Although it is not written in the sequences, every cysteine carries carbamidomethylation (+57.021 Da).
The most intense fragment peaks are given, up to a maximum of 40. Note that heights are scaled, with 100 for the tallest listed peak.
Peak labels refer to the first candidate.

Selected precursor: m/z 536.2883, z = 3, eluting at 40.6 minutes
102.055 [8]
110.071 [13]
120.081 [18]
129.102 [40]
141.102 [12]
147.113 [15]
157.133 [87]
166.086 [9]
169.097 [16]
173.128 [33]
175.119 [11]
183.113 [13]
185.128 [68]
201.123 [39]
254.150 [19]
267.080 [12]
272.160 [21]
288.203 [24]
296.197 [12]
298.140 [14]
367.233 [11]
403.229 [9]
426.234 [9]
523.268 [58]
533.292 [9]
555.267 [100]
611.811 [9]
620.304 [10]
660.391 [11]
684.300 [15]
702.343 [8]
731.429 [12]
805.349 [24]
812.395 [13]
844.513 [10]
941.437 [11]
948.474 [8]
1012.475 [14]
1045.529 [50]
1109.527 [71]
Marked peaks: {"y(1) +K": 147.113, "y(5)": 684.300, "y(6) +K": 812.395, "y(7) +E": 941.437, "y(8) +A": 1012.475, "y(9) +P": 1109.527, "y(9)(2+)": 555.267, "y(10)(2+) +I": 611.811, "b(2) +LA": 185.128, "y(1)-H2O": 129.102, "y(5)-CH4SO": 620.304, "y(8)-CH4SO": 948.474, "y(9)-CH4SO": 1045.529, "y(9)-CH4SO(2+)": 523.268, "b(4)-H2O": 367.233, "a(2)": 157.133, "int(PA-CO)": 141.102, "int(PA)": 169.097, "int(LS-CO)": 173.128, "int(LS-H2O)": 183.113, "int(LS)": 201.123, "int(ALS-H2O)": 254.150, "int(ALS)": 272.160, "int(PAE)": 298.140, "int(PAEK)": 426.234, "int(PAEKFE)": 702.343, "Imm-E": 102.055, "Imm-F": 120.081}
Sequence: LALSIPAEKFENM(+15.99)K, 95%
Molecular formula: C72H119N17O22S | Theoretical neutral mass: 1605.8436 Da | Precursor mass error: -0.3 ppm | Backbone bonds with an ion: 8 of 13 | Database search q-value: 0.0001 | Species: Homo sapiens | Observed mass: 1605.843 Da | Order taken from the database: L1-A2, L3-S4, F10-M13

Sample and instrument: The sample was sourced from Homo sapiens. Experimental condition: material: right atrium biopsy; clinical group: mitral valve regurgitation; fraction: 2. Digestion enzyme: trypsin. Tandem mass spectra were obtained on Q Exactive by means of HCD fragmentation.